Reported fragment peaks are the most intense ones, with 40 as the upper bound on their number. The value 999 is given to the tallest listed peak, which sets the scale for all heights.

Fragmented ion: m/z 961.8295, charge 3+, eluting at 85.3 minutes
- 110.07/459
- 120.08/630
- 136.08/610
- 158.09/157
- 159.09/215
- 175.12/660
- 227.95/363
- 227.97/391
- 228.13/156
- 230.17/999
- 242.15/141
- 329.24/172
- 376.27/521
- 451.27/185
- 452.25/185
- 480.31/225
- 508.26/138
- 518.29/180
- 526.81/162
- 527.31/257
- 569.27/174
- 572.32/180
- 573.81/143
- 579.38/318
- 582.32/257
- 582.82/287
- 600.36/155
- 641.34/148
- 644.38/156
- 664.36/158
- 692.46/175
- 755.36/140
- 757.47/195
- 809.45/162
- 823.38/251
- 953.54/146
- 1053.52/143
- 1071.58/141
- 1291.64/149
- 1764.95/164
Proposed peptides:
1. (tmt)-LHVIDNNQYYLEVEDSSIAYLR (fairly high, 90%)
Chemical formula: C127[13C]4H200N31[15N]O41
Monoisotopic mass: 2882.4653 Da
Error: +0.5 ppm
Share of listed intensity explained: 47%
Cleavages seen: 9 of 21
Taxon: Drosophila melanogaster
Observed mass: 2882.467 Da
Stretches of unproven order: L1-H2, D5-N7, Y9-V13, E14-D15, S16-A19, Y20-L21
Labelled peaks:
| m/z | ion |
|---|---|
| 175.12 | y(1) |
| 451.27 | y(3) |
| 809.45 | y(7) |
| 1053.52 | y(9) |
| 480.31 | b(2) |
| 579.38 | b(3) |
| 692.46 | b(4) |
| 518.29 | b(7)^2 |
| 582.32 | b(8)^2 |
| 158.09 | y(1)-NH3 |
| 573.81 | b(8)-NH3^2 |
| 110.07 | imm(H) |
| 136.08 | imm(Y) |
| 230.17 | intact tag |
| 582.82 | b(8)^2 M+1 |

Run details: Species: Drosophila melanogaster. Sample details: material: embryos; time: 18-24 h after egg laying; extract: anti-HA immunoprecipitation; mixed conditions: BRWD3-HA IP and Oregon-R control IP, 3 replicates each. Digested with trypsin. Setup: Orbitrap Fusion, HCD.